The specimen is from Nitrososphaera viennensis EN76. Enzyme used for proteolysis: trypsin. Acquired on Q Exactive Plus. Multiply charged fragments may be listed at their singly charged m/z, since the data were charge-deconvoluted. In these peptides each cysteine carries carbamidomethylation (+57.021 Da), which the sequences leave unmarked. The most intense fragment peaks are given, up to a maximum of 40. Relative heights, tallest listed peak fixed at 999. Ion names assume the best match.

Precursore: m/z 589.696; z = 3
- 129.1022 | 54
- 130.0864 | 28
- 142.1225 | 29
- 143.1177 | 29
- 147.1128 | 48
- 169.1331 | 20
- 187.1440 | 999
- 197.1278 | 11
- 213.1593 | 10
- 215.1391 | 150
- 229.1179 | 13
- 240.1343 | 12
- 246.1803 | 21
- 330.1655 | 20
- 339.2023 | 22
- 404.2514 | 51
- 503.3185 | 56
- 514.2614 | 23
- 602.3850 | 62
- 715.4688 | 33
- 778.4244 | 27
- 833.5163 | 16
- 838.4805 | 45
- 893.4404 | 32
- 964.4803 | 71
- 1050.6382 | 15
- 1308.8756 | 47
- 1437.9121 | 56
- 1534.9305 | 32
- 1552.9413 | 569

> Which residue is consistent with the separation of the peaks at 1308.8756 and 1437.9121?
gap=129.0365; residue=glutamate (E); residue mass=129.0426

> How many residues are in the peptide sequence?
The peptide is 16 residues long.

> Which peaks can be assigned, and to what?
mz,ion
147.1128,y1 +K
246.1803,y2 +V
404.2514,y4 +GT
503.3185,y5 +V
602.3850,y6 +V
715.4688,y7 +I
1308.8756,y12
1437.9121,y13 +E
1552.9413,y14 +D
833.5163,y15^2+ +I
215.1391,b2 +TI
330.1655,b3 +D
129.1022,y1-H2O
130.0864,y1-NH3
1534.9305,y14-H2O
197.1278,b2-H2O
187.1440,a2
213.1593,int IV
229.1179,int ID
514.2614,int DELR

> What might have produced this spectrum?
{"TIDELRPVKIVVGTVK": "very strong, 99%"}

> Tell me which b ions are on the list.
b2 and b3.